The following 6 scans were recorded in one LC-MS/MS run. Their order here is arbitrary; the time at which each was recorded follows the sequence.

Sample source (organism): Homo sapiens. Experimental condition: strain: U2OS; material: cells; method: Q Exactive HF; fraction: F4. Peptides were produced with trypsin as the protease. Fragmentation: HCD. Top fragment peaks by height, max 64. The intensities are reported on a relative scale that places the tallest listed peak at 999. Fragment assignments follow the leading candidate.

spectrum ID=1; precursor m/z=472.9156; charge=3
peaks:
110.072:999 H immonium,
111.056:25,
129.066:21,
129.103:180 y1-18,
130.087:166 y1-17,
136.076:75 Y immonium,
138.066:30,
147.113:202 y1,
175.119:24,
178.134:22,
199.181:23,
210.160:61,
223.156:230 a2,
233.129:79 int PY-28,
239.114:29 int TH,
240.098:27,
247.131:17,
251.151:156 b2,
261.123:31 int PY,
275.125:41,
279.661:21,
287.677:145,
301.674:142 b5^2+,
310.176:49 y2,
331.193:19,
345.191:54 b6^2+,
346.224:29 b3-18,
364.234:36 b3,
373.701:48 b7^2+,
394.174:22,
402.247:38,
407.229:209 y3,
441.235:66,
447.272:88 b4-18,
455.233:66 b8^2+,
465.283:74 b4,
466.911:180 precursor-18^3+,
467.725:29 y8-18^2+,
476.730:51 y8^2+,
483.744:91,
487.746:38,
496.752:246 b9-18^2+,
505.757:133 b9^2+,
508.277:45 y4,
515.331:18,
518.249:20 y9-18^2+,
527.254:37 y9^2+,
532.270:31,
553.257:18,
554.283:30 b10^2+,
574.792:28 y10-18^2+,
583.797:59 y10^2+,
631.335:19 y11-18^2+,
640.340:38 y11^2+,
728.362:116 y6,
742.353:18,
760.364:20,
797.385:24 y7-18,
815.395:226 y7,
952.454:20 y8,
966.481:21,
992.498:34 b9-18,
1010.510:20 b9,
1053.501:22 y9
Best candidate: HIITHSGYTPYK (0.99)
Eluted at 19.2 min

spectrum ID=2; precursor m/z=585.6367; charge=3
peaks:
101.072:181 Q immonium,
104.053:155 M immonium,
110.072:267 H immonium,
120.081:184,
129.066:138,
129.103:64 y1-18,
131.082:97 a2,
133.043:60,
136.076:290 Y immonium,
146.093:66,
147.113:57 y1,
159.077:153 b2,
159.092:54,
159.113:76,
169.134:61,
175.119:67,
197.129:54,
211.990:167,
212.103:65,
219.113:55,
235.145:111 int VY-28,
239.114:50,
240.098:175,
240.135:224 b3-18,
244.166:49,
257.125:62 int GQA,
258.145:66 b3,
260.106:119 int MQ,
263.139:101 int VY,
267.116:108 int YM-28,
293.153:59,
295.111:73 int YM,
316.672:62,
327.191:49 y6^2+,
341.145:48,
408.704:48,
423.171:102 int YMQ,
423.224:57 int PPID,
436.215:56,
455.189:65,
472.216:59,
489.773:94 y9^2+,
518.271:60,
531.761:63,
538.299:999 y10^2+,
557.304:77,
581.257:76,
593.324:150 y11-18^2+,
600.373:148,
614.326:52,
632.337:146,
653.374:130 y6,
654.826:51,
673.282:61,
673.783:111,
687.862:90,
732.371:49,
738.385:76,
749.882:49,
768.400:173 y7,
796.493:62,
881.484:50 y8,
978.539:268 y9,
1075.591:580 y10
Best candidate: ASVYMQPPIDGQAHIK (0.99)
Eluted at 39.3 min

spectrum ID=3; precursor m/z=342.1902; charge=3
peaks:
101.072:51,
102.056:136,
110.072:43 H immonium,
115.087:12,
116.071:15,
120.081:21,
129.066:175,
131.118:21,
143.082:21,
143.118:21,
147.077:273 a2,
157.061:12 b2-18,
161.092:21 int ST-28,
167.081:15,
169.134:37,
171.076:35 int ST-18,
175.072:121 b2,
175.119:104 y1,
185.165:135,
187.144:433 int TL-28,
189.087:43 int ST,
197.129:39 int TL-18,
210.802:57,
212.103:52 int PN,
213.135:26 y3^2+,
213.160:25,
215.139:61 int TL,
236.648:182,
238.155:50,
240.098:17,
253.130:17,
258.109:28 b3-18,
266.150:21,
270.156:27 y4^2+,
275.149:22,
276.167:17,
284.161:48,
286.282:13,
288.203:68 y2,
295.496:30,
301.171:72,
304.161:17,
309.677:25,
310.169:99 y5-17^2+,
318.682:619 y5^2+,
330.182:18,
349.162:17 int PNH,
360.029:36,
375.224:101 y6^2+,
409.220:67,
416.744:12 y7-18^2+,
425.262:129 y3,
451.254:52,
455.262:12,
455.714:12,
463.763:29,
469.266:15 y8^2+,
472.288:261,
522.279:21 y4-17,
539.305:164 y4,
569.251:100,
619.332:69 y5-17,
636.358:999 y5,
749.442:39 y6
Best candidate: SSTLPNHLR (0.99)
Eluted at 17.6 min

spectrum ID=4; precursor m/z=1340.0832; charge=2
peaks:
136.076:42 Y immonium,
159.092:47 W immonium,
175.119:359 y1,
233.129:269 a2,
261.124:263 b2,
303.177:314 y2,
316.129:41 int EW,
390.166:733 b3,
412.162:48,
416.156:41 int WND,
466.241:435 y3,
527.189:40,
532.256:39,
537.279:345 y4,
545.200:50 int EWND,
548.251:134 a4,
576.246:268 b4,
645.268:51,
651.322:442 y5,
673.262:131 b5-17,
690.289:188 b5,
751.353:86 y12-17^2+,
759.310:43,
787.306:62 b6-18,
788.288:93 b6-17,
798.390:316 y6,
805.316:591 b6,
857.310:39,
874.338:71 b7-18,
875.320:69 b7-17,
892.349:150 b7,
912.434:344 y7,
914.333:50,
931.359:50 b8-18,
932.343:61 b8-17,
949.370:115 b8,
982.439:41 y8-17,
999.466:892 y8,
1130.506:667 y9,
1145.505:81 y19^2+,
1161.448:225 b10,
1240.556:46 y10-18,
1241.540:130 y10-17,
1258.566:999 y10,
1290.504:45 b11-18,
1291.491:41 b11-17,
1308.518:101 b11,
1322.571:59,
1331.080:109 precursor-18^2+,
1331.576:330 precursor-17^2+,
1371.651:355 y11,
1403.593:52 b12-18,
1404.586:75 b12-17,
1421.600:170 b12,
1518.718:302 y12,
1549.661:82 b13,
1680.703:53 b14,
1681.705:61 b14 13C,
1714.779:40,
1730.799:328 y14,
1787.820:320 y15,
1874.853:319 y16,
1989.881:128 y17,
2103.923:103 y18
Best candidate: PYEWNDSGPDFIQMSNFNAYQR (0.99)
Eluted at 66.5 min

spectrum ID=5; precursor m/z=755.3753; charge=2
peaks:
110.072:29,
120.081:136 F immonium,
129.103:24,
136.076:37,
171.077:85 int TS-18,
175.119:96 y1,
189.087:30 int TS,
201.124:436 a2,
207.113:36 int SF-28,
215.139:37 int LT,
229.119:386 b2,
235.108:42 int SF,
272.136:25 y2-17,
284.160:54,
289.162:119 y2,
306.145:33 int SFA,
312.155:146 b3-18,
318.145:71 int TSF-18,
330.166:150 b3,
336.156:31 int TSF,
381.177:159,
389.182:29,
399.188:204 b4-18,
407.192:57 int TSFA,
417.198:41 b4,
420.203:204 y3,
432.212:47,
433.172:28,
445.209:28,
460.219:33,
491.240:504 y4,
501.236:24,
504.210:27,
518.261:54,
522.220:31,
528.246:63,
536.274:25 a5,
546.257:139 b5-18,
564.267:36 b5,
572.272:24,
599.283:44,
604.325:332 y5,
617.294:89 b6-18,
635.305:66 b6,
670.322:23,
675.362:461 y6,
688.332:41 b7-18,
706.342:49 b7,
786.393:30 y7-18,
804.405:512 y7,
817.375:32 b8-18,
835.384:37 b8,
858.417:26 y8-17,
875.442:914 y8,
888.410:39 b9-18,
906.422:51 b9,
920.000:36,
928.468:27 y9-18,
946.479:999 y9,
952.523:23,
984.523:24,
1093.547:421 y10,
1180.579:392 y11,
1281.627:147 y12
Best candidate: DLTSFAAEAIAMNR (0.99)
Eluted at 67.2 min

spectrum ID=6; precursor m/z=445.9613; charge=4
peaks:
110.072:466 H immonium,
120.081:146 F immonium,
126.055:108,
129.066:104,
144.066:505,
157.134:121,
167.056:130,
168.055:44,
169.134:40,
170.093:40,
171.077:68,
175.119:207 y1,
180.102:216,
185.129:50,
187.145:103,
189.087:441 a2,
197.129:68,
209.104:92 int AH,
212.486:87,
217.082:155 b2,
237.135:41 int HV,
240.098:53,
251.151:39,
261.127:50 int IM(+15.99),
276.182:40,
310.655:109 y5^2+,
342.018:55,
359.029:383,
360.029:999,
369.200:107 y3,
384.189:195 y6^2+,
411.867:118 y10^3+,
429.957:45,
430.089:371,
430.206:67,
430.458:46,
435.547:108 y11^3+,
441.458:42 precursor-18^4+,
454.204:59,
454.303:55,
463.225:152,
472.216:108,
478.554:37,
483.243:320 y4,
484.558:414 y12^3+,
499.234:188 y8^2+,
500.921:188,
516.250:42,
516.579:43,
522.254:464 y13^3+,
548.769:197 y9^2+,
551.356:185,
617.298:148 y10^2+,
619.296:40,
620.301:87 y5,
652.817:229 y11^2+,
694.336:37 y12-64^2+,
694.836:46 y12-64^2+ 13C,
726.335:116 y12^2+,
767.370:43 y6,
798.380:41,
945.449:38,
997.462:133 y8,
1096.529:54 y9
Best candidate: DTIM(+15.99)AHVTEFHNGHR (0.99)
Eluted at 23.8 min